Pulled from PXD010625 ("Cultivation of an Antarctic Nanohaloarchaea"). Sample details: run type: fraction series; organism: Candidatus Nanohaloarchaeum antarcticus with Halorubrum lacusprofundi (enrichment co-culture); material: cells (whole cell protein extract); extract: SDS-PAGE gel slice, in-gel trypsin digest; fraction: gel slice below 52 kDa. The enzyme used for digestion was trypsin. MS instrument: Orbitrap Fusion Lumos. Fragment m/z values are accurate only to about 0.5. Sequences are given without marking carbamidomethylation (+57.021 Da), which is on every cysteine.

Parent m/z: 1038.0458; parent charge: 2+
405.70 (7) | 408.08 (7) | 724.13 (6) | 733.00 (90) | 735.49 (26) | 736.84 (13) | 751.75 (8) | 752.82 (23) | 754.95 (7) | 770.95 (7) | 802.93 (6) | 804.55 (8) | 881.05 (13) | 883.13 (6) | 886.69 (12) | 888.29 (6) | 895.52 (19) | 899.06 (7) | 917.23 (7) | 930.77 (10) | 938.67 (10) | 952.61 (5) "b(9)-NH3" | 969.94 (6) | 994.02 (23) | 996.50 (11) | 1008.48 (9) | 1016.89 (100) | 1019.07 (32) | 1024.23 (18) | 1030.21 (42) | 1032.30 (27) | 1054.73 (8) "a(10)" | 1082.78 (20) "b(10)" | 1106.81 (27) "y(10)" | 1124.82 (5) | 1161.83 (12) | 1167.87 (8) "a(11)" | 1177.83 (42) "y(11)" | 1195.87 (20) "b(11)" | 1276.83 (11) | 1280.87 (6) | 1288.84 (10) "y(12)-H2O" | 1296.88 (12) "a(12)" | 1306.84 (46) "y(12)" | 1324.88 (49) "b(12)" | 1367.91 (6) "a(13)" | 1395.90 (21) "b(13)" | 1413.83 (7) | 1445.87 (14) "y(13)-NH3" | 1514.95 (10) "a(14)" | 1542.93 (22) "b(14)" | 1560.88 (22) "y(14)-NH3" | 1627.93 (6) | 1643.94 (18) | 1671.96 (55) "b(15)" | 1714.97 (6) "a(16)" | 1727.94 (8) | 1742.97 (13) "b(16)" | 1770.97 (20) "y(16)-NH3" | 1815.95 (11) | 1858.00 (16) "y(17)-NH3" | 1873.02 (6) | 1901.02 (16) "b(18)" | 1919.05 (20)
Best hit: TVSPLDREAIIEAFEATGR
Confidence: very strong
Modified residues: none
Chemical formula: C90H147N25O31
Error: +3.6 ppm
Intensity explained: 41%
Bond coverage: 11 of 18
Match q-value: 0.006
Measured neutral mass: 2074.077 Da
Residues whose order the peaks leave open: T1-R7, T17-G18